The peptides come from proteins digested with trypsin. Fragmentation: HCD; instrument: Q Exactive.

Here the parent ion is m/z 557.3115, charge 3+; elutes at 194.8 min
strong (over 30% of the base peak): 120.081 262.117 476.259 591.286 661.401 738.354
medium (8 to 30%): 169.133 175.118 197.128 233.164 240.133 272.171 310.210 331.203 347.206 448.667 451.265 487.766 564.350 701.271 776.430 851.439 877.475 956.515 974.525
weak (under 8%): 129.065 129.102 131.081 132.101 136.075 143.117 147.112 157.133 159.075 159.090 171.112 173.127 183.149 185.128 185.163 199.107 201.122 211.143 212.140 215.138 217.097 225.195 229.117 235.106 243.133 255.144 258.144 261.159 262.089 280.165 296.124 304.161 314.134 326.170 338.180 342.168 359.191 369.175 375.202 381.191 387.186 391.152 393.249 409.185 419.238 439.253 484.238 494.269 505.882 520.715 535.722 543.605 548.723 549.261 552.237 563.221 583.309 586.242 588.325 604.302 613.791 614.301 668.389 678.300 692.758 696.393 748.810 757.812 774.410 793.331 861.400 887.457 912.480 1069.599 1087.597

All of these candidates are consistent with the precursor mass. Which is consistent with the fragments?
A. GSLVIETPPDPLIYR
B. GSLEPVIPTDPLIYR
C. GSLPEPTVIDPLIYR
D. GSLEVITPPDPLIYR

B
The b and y ions that match come to 8 for A, 15 for B, 9 for C and 9 for D.

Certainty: 99%
Labelled peaks: 136.075 imm Y, 175.118 y1, 240.133 b3-H2O, 258.144 b3, 296.124 internal PTD-H2O, 310.210 internal PVI, 314.134 internal PTD, 326.170 internal EPV, 331.203 y5 2+, 338.180 y2, 359.191 a4, 369.175 b4-H2O, 387.186 b4, 439.253 internal LEPV, 451.265 y3, 484.238 b5, 487.766 y8 2+, 564.350 y4, 583.309 b6, 661.401 y5, 696.393 b7, 776.430 y6, 877.475 y7, 956.515 y8-H2O, 974.525 y8, 1069.599 y9-H2O